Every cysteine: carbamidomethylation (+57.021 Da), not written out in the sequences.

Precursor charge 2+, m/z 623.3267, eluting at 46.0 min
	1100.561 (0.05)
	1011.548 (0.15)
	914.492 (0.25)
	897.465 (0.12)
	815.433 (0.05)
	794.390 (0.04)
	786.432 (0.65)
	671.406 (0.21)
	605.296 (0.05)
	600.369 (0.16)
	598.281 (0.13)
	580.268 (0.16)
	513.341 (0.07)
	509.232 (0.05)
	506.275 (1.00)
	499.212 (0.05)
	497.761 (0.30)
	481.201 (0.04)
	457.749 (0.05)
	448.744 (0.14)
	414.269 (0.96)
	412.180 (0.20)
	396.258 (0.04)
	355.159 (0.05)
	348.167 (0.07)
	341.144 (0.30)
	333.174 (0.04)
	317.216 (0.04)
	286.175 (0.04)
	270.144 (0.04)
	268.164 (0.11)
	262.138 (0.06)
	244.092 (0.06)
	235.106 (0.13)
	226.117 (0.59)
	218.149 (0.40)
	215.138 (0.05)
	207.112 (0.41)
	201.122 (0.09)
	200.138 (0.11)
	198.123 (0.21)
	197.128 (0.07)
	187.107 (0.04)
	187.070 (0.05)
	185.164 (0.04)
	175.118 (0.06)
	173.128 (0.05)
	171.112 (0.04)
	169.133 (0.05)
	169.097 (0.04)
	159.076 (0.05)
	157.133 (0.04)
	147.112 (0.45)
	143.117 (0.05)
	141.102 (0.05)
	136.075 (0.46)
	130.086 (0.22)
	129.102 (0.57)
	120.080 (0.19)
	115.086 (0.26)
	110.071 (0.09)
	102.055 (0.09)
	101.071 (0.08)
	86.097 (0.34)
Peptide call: YAPQDASVPVAK 0.99
Mods: none | Precursor mass error: -1.0 ppm | Intensity explained: 83% | Cleavages seen: 10 of 11 | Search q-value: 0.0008 | Precursor neutral mass: 1244.639 Da
Labelled peaks: 101.071 imm. Q, 129.102 y_1-H2O, 130.086 y_1-NH3, 136.075 imm. Y, 141.102 internal-AP-CO, 143.117 internal-VA-CO, 147.112 y_1, 159.076 internal-AS, 169.097 internal-AP, 169.133 internal-VP-CO, 171.112 internal-VA, 187.070 internal-DA, 187.107 internal-SV, 197.128 internal-VP, 198.123 internal-PQ-CO, 200.138 y_2-H2O, 201.122 y_2-NH3, 207.112 a_2, 218.149 y_2, 226.117 internal-PQ, 235.106 b_2, 244.092 internal-QD, 268.164 internal-PVA, 317.216 y_3, 341.144 internal-PQD, 396.258 y_4-H2O, 412.180 internal-APQD, 414.269 y_4, 448.744 y_9-H2O^2, 457.749 y_9^2, 497.761 y_10-NH3^2, 499.212 internal-PQDAS, 506.275 y_10^2, 513.341 y_5, 598.281 internal-PQDASV, 600.369 y_6, 671.406 y_7, 786.432 y_8, 897.465 y_9-NH3, 914.492 y_9, 1011.548 y_10

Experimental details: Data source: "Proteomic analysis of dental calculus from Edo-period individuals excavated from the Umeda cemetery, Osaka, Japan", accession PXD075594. Sample details: organism: Homo sapiens; material: dental calculus (archaeological). The enzyme used for digestion was trypsin. These are HCD spectra acquired on Q Exactive Plus.